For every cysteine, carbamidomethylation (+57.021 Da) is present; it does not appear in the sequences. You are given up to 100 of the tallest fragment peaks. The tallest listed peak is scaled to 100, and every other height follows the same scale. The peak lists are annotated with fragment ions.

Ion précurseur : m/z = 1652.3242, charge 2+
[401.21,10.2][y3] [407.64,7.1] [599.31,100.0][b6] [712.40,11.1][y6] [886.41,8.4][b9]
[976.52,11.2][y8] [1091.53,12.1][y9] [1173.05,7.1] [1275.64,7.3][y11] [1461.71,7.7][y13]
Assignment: LALEGDTGELGEVAIM[Oxidation]NLADALDTYIPTPER
Posterior probability: 90%
Modifications: oxidation on M16 | Molecular formula: C143H231N35O52S | Theoretical neutral mass: 3302.6228 Da | Share of listed intensity explained: 92% | Bonds covered: 8 of 30 | Order not fixed by the main ion series: L1-D6, T7-E9, L10-L18, A19-D20, A21-L22, T24-Y25, I26-T28, P29-R31

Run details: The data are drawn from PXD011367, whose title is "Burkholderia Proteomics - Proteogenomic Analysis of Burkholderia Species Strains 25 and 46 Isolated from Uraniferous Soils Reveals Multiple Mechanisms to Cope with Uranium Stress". Taxon: Burkholderia sp. H5.7(2011). Sample details: strain: SRS-46; genome: SAMN08567954; material: cells; treatment: untreated (no uranium); dose: 0 µM uranium; time: 1 day; medium: 4 M medium with 0.04% yeast extract. The protease used was trypsin. Data were collected on Q Exactive.